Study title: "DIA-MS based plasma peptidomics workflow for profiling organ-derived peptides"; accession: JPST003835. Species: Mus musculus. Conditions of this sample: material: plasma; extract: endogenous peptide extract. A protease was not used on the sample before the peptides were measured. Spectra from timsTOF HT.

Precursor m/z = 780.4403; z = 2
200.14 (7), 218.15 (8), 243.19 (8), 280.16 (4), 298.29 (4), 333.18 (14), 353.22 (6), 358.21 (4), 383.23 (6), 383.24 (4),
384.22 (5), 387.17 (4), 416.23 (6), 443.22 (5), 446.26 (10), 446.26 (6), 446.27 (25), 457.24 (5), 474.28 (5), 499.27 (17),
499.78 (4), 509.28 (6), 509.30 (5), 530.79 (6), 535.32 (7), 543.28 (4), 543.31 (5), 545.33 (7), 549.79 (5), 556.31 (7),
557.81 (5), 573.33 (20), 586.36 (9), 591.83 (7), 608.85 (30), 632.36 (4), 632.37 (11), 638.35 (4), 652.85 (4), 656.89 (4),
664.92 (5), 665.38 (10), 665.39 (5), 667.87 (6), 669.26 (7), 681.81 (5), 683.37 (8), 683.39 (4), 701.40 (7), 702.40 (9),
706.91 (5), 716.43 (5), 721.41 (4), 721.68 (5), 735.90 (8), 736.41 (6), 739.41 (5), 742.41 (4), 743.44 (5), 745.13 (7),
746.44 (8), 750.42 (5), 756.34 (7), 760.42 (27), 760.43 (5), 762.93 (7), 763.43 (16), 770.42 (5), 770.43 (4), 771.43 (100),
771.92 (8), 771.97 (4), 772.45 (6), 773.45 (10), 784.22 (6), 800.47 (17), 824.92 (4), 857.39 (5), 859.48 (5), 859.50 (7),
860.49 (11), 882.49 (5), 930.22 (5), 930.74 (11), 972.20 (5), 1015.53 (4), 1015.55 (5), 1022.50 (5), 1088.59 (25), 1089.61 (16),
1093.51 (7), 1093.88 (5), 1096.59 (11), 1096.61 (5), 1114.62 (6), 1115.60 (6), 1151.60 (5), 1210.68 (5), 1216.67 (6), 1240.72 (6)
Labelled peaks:
  218.15 y2 +KA
  333.18 y3 +D
  446.26 y4 +I
  545.33 y5 +V
  632.36 y6 +S
  760.42 y7 +Q
  859.50 y8 +V
  1088.59 y10 +TQ
  1216.67 y11 +K
  608.85 y11++
  665.39 y12++ +L
  573.33 b5
  1015.53 b9
  1114.62 b10 +V
  557.81 b10++
  735.90 b13++ +IDK
  200.14 y2-H2O
  742.41 y7-H2O
  656.89 y12-NH3++
  706.91 y13-H2O++
  683.37 b6-H2O
  499.27 b9-H2O++
  1096.61 b10-H2O
  1210.68 b11-NH3
  771.43 precursor-H2O++
  771.92 precursor-NH3++
  457.24 internal TQVQ
First choice: ETLKTQVQSVIDKA - firm, 99%
Chemical formula: C67H118N18O24
Theoretical neutral mass: 1558.8566 Da
Error: +6.0 ppm
Cleavages seen: 12 of 13
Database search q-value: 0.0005
Protein match: Apolipoprotein A-I (Apoa1, Q00623)
Location: 244-257
Organism: Mus musculus
Residues the ladder does not order: E1-T2